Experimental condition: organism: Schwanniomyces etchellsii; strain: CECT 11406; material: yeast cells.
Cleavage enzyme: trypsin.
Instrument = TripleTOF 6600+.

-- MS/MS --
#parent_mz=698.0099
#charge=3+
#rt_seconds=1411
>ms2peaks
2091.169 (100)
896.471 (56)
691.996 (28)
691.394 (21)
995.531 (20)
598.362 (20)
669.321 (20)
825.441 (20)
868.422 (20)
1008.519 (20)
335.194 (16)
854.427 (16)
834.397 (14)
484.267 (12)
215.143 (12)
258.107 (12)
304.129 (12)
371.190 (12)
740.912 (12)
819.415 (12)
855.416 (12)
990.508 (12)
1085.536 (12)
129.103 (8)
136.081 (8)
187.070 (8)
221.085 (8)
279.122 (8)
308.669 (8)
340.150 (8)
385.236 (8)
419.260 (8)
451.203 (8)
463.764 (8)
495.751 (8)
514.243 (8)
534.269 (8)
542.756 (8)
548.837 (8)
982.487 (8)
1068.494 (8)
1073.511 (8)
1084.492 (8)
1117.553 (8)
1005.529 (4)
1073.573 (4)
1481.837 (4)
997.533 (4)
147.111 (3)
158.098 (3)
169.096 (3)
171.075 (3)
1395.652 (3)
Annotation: 147.111 y1 +K, 419.260 y4 +GSK, 834.397 y7 +NWD, 1084.492 y9 +YS, 542.756 y9++, 819.415 y14++, 1008.519 b9, 129.103 y1-H2O, 340.150 b3-H2O, 990.508 b9-H2O, 495.751 b9-H2O++, 691.996 parent-H2O+++
Assignment: ELDPHGFIVYSNWDGSKK (good, 90%)
Explained intensity: 20%
Bond coverage: 5 of 17
Stretches of unproven order: E1-P4, H5-V9, Y10-S11, N12-D14, G15-K17